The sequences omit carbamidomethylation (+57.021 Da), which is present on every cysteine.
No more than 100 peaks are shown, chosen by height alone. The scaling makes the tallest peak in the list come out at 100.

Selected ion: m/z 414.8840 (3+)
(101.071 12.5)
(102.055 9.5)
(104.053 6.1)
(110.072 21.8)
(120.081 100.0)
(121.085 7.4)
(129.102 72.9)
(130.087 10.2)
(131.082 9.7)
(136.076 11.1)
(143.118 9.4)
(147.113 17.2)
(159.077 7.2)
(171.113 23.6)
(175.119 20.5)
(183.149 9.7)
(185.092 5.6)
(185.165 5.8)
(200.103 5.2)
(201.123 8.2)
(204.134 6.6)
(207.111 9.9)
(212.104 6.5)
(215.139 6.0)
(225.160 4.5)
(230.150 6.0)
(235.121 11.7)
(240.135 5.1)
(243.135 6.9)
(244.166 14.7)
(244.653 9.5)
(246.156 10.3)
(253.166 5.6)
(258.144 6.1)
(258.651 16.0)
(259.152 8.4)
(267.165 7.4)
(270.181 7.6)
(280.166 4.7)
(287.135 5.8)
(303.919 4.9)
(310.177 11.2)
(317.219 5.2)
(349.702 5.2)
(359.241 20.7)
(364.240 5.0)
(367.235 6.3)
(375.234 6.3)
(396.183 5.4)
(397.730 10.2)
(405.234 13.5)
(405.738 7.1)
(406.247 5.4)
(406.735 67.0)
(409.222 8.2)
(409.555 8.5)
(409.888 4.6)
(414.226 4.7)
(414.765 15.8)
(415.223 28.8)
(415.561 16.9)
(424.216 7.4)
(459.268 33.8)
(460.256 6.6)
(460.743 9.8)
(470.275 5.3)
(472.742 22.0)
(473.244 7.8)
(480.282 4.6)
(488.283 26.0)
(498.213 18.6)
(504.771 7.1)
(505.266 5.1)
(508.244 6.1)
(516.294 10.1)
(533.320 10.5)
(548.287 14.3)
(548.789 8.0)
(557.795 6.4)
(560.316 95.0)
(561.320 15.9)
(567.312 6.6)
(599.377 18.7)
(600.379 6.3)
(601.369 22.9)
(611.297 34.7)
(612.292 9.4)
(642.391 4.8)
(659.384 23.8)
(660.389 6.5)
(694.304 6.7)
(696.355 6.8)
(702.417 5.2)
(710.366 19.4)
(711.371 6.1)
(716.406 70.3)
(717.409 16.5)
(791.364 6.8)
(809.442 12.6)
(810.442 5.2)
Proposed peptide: FSAQLEKEYK
Probability: 0.99
Modified residues: none | Chemical formula: C57H87N13O18 | Precursor mass error: +0.8 ppm | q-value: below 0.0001 | Protein's organism: Mus musculus | Neutral mass: 1241.630 Da | Stretches of unproven order: A3-Q4, K7-E8
Fragment annotation: immonium Q (101.071), immonium E (102.055), immonium F (120.081), immonium F isotope (121.085), y1-18 (129.102), y1-17 (130.087), immonium Y (136.076), y1 (147.113), a2 (207.111), y2 (310.177), y7-17(2+) (460.743), y8(2+) (504.771), y9(2+) (548.287), y9(2+) isotope (548.789), y4 (567.312), y5 (696.355), y6 (809.442), y6 isotope (810.442)
Apparently also in the isolation window: LGVTGNIR, 2+, precursor 415.25. Ions: b2 (171.113), y1 (175.119), b3 (270.181), y4 (459.268), y5 (560.316), y6 (659.384), y7 (716.406)

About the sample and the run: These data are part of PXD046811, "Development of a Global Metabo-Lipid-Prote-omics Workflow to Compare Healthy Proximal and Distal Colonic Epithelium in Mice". The sample analysed here came from Mus musculus. Recorded for this sample: genotype: wild type; health: healthy. Proteins were subjected to digestion with trypsin. Acquired on Q Exactive HF-X with HCD.